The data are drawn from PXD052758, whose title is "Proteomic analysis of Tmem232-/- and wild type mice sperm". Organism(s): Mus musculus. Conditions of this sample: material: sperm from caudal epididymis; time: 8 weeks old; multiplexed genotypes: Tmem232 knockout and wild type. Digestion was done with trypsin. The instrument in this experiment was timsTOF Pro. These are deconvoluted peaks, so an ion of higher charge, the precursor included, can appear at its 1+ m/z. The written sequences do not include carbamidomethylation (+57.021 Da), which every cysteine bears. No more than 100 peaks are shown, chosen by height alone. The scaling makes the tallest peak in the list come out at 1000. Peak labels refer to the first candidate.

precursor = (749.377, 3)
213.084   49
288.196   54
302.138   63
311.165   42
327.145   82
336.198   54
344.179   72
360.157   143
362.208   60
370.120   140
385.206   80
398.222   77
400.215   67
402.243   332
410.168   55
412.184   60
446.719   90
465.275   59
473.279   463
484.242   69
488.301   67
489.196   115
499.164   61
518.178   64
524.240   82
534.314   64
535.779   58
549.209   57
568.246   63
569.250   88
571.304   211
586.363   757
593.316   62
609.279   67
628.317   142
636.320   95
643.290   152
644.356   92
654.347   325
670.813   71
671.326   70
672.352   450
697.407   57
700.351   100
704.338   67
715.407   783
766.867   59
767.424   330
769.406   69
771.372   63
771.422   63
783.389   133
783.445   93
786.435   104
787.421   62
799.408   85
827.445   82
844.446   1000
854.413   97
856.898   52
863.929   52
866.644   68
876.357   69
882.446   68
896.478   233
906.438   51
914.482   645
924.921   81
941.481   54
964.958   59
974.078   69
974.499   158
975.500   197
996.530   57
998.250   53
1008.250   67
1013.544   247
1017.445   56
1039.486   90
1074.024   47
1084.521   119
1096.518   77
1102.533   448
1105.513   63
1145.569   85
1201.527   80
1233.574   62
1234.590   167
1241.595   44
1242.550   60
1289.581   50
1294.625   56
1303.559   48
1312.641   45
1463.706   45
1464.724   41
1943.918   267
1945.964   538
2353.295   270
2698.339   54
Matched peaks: 402.24 = y3, 473.28 = y4, 586.36 = y5, 715.41 = y6, 844.45 = y7, 1102.53 = y9, 1233.57 = y10, 344.18 = b3, 672.35 = b6, 914.48 = b8, 1013.54 = b9, 1084.52 = y9-H2O, 654.35 = b6-H2O, 767.42 = b7-H2O, 644.36 = a6, 360.16 = int. EVM, 489.20 = int. EVME
Assignment: TIEQSLLEVMEEEELANLR
Match confidence: almost certain, 99%
Modifications: none
Calculated monoisotopic mass: 2245.1148 Da
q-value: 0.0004
Neutral mass: 2245.109 Da
Stretches of unproven order: T1-E3, Q4-L6, L7-E8, N17-R19